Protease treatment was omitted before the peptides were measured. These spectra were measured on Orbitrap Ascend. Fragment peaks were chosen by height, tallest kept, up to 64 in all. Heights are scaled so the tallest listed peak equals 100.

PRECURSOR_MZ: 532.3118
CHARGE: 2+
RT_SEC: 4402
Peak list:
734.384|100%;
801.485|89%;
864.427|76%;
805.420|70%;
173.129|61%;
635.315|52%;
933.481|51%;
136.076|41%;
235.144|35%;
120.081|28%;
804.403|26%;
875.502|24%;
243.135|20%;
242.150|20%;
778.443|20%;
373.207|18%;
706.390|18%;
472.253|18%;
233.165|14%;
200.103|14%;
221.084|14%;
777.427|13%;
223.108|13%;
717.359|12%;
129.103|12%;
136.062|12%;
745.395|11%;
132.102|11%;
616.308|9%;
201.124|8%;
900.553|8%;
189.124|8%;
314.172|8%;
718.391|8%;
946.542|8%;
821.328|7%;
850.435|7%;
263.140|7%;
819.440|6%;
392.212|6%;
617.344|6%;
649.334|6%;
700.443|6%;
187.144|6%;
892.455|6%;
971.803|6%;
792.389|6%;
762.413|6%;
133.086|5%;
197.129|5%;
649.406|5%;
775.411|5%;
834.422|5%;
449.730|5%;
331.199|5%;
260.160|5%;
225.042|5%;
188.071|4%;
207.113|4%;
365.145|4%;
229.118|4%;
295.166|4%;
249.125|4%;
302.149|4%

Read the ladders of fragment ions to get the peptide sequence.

The 2+ precursor at m/z 532.3118 corresponds to a neutral mass of 1062.609 Da.

Stepping through the y ions from the C-terminus, beginning from water plus a proton (19.018):
y2 189.124: +170.106 = tentatively A + V, or G + L/I, order unknown
y ion 700.443: +511.319 = an open gap
y ion 801.485: +101.042 = T
y ion 900.553: +99.068 = V
Remaining mass between the last y ion and MH+: 163.06 = Y

The b series goes from the N-terminus, and its starting value is a proton (1.007):
b2 263.140: +262.133 = tentatively V + Y, order unknown
b ion 649.334: +386.194 = an open gap
b ion 762.413: +113.079 = L/I
b ion 875.502: +113.089 = L/I
b ion 946.542: +71.040 = A
From the last b ion up to MH+ less water: 99.06 = V

The complement of y 700.443 lies 285.15 from b 649.334: tentatively E + R, or V + W, order unknown

The steps fix YVT{285.15}LLAV, where a mass stands for residues that they leave open. Leu and Ile weigh the same, so both are written L.

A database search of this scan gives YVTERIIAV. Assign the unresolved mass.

285.15: ER, 285.144 by calculation
The whole peptide comes to 1062.607 Da, against 1062.609 measured.

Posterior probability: 0.99
Fragment ions:
- y2, 189.124
- y6, 700.443
- y7, 801.485
- y8, 900.553
- b2, 263.140
- b5, 649.334
- b6, 762.413
- b7, 875.502
- b8, 946.542
- b6-17, 745.395
- a2, 235.144
- imm. Y, 136.076